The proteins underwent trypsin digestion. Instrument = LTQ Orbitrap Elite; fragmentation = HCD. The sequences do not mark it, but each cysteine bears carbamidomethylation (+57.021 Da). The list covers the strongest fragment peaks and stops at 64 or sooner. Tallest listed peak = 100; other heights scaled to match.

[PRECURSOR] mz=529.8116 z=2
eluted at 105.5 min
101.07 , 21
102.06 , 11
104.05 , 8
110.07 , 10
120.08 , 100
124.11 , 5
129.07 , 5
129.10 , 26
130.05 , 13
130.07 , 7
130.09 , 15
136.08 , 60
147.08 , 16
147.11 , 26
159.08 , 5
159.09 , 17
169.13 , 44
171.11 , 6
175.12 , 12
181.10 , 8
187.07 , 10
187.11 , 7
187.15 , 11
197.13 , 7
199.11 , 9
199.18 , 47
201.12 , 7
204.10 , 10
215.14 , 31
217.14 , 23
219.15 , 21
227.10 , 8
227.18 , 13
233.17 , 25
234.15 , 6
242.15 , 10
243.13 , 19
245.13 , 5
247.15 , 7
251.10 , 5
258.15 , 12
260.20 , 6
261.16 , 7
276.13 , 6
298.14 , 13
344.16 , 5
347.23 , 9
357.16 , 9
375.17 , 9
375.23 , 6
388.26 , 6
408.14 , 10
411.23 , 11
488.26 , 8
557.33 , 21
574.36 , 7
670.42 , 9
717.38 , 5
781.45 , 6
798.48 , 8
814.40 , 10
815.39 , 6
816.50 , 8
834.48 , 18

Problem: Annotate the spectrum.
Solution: imm. Q (101.07); imm. E (102.06); y1-H2O (129.10); y1-NH3 (130.09); y1 (147.11); a2 (215.14); b2 (243.13); y2-NH3 (258.15); y3 (388.26); y5-NH3 (557.33); y5 (574.36); y6-NH3 (670.42); y7-H2O (798.48)

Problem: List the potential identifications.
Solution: LEEISVLQK
P(correct): 98%

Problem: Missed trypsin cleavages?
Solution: Zero missed sites.

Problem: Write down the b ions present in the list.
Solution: b2.

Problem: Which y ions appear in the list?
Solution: y1, y3 and y5.